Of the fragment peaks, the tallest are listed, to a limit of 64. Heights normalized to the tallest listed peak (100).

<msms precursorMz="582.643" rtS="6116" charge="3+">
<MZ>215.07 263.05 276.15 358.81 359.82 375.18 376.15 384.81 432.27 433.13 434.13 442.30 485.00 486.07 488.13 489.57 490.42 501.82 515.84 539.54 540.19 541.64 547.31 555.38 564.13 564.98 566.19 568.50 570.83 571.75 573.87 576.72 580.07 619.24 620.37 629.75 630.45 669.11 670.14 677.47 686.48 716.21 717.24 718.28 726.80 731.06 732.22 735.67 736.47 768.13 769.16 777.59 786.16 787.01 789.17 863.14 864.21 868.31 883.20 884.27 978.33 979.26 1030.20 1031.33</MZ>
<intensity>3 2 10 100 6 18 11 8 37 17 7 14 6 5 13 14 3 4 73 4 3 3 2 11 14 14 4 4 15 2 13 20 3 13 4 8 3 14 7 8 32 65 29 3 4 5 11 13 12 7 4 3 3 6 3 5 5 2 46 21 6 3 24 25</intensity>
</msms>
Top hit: (tmt)-YFEVDFPMIVTR [99%]
Elemental formula: C80[13C]4H125N16[15N]O21S | Backbone bonds with an ion: 9 of 11 | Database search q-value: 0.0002 | Neutral mass: 1744.907 Da | Stretches of unproven order: Y1-F2, T11-R12
Peak labels: [(358.81, "y6++"), (515.84, "b6++"), (716.21, "y6"), (883.20, "b5"), (432.27, "y7++"), (686.48, "b9++"), (717.24, "y6 isotope"), (1030.20, "b6"), (884.27, "b5 isotope"), (576.72, "p-H2O+++"), (375.18, "y3"), (442.30, "b5++"), (564.13, "b7++"), (489.57, "y8++"), (669.11, "b3"), (488.13, "y4"), (735.67, "b10++"), (619.24, "y5"), (555.38, "b7-H2O++"), (276.15, "y2"), (384.81, "b4++"), (629.75, "b8++"), (768.13, "b4"), (670.14, "b3 isotope"), (978.33, "y8"), (620.37, "y5 isotope"), (769.16, "b4 isotope"), (979.26, "y8 isotope"), (540.19, "b2")]

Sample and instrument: Species: Mus musculus. The digest was prepared with trypsin. Fragmentation was carried out by CID. Low-resolution MS/MS; allow 0.5 m/z on fragment masses.